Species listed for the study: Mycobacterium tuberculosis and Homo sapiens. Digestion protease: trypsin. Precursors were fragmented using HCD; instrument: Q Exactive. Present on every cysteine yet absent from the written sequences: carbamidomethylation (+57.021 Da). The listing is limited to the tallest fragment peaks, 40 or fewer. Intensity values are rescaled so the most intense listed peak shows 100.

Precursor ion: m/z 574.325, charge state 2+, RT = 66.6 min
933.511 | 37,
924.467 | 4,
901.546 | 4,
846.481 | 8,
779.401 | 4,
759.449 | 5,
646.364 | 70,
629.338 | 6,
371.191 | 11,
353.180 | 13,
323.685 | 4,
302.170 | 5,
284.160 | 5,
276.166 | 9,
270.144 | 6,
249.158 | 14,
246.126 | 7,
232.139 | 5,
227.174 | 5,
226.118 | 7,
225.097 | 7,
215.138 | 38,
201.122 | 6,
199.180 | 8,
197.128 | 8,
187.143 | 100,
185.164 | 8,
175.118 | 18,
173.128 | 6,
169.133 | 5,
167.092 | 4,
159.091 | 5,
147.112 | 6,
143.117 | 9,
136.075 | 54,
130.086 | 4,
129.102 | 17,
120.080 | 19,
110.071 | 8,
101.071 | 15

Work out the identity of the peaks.
175.118 (y1 +R), 646.364 (y5), 323.685 (y5 2+), 759.449 (y6 +I), 846.481 (y7 +S), 933.511 (y8 +S), 215.138 (b2 +TL), 302.170 (b3 +S), 629.338 (y5-NH3), 197.128 (b2-H2O), 284.160 (b3-H2O), 371.191 (b4-H2O), 187.143 (a2), 173.128 (internal LS-CO), 201.122 (internal LS), 101.071 (imm(Q)), 120.080 (imm(F))

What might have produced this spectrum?
TLSSIPVFQR
Assignment confidence: secure, 99%

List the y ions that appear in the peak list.
y1, y5, y6, y7 and y8.

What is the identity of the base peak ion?
It is a2 at m/z 187.143: the first 2 residues (TL), charge 1+, minus CO.